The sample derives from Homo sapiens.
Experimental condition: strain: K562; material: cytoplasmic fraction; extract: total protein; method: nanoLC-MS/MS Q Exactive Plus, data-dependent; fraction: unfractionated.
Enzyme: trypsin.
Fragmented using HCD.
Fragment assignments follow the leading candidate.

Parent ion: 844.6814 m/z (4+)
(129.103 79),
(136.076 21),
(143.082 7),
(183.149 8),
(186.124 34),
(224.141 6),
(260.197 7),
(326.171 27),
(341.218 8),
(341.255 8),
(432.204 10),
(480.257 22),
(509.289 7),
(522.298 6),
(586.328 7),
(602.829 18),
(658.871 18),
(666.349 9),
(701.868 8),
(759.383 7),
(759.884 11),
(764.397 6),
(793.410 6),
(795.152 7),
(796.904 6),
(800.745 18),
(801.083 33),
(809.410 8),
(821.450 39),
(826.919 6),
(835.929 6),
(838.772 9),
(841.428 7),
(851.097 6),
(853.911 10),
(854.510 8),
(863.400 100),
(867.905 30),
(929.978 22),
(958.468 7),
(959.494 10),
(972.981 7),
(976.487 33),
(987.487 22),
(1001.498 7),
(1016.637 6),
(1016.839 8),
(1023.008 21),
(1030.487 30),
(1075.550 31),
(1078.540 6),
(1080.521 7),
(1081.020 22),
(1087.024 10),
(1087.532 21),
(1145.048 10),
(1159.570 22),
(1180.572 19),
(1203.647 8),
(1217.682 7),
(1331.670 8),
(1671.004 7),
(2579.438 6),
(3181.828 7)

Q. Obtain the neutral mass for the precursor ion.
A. The value is 3374.696 Da, the product of (m/z − 1.00728) and 4.

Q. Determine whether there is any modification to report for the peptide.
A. Yes. Mods: carbamidomethylation on C17.

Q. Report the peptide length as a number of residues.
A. Residues: 32.

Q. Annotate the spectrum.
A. 480.257: y4, 863.400: y8, 432.204: y8^2, 976.487: y9, 1075.550: y10, 1203.647: y11, 658.871: y12^2, 821.450: y15^2, 929.978: y17^2, 987.487: y18^2, 1023.008: y19^2, 1080.521: y20^2, 959.494: y26^3, 1016.839: y28^3, 1078.540: y30^3, 826.919: y31^4, 143.082: b2, 854.510: b9, 509.289: b10^2, 666.349: b13^2, 701.868: b14^2, 759.383: b15^2, 867.905: b17^2, 972.981: b19^2, 1030.487: b20^2, 1087.024: b21^2, 800.745: b23^3, 958.468: y9-H2O, 186.124: internal-GK, 326.171: internal-PID, 341.255: internal-IKV, 136.076: imm(Y), 759.884: b15^2 iso1, 801.083: b23^3 iso1, 1087.532: b21^2 iso1

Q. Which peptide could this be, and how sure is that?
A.
1) AAGKGDLKLYAQDADGC(cam)PIDIKVIPNGDGTFR [99%]